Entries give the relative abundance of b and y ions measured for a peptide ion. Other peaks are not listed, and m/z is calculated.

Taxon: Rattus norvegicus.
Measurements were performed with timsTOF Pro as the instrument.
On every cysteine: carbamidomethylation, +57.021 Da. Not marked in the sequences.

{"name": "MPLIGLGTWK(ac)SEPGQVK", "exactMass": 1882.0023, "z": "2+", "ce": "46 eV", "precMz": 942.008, "msms": [[229.101, 25, "b2"], [246.181, 27, "y2"], [342.185, 45, "b3"], [374.240, 7, "y3"], [455.269, 70, "b4"], [512.290, 46, "b5"], [528.314, 100, "y5"], [625.374, 44, "b6"], [657.357, 79, "y6"], [682.396, 38, "b7"], [744.389, 51, "y7"], [783.443, 39, "b8"], [914.494, 24, "y8"], [969.523, 6, "b9"], [1100.573, 15, "y9"], [1139.628, 36, "b10"], [1201.621, 13, "y10"], [1226.660, 13, "b11"], [1258.643, 49, "y11"], [1355.703, 16, "b12"], [1371.727, 20, "y12"], [1428.748, 26, "y13"], [1541.832, 18, "y14"], [1637.836, 10, "b15"], [1654.916, 15, "y15"]]}

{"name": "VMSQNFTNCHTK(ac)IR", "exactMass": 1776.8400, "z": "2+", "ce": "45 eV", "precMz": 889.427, "msms": [[231.116, 95, "b2"], [446.207, 60, "b4"], [458.309, 70, "y3"], [559.356, 63, "y4"], [696.415, 100, "y5"], [707.318, 71, "b6"], [808.366, 34, "b7"], [856.446, 55, "y6"], [922.409, 66, "b8"], [970.489, 90, "y7"], [1071.536, 34, "y8"], [1082.439, 69, "b9"], [1218.605, 60, "y9"], [1332.648, 30, "y10"], [1547.738, 15, "y12"]]}

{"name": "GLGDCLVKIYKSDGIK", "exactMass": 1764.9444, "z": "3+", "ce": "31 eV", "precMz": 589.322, "msms": [[317.218, 69, "y3"], [343.161, 40, "b4"], [405.721, 67, "y7^2"], [519.277, 86, "y5"], [526.311, 57, "y9^2"], [712.403, 25, "y12^2"], [715.344, 52, "b7"], [769.916, 19, "y13^2"], [798.427, 100, "y14^2"], [810.427, 55, "b15^2"], [810.436, 37, "y7"], [843.439, 48, "b8"], [923.520, 30, "y8"], [1051.615, 42, "y9"], [1119.587, 28, "b10"], [1150.683, 14, "y10"], [1247.682, 16, "b11"]]}

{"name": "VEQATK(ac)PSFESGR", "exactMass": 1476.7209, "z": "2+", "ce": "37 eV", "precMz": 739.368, "msms": [[229.118, 43, "b2"], [319.172, 49, "y3"], [357.177, 17, "b3"], [448.215, 56, "y4"], [529.262, 83, "b5"], [595.283, 67, "y5"], [682.315, 43, "y6"], [699.367, 20, "b6"], [779.368, 100, "y7"], [949.474, 46, "y8"], [1050.521, 37, "y9"], [1121.559, 37, "y10"], [1249.617, 41, "y11"]]}

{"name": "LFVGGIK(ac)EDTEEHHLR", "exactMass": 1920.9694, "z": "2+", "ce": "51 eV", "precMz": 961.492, "msms": [[261.160, 100, "b2"], [425.262, 46, "y3"], [474.271, 45, "b5"], [562.321, 44, "y4"], [587.355, 44, "b6"], [691.363, 44, "y5"], [757.461, 21, "b7"], [820.406, 46, "y6"], [921.454, 56, "y7"], [1001.530, 45, "b9"], [1036.481, 35, "y8"], [1165.523, 46, "y9"], [1231.620, 59, "b11"], [1335.629, 23, "y10"], [1448.713, 50, "y11"], [1505.734, 48, "y12"], [1661.824, 46, "y14"]]}

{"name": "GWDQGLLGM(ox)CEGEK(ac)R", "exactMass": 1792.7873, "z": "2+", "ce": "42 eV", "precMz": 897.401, "msms": [[244.108, 100, "b2"], [345.224, 64, "y2"], [359.135, 48, "b3"], [487.194, 38, "b4"], [531.289, 39, "y4"], [544.215, 68, "b5"], [657.299, 56, "b6"], [660.331, 82, "y5"], [770.383, 49, "b7"], [820.362, 52, "y6"], [967.397, 74, "y7"], [1024.419, 71, "y8"], [1137.503, 45, "y9"], [1250.587, 29, "y10"], [1307.608, 64, "y11"]]}

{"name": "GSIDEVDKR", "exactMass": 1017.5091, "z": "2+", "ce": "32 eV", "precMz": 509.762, "msms": [[258.145, 2, "b3"], [303.214, 15, "y2"], [373.172, 11, "b4"], [418.241, 7, "y3"], [502.214, 3, "b5"], [517.309, 9, "y4"], [601.283, 3, "b6"], [646.352, 23, "y5"], [716.310, 6, "b7"], [761.379, 100, "y6"], [874.463, 17, "y7"]]}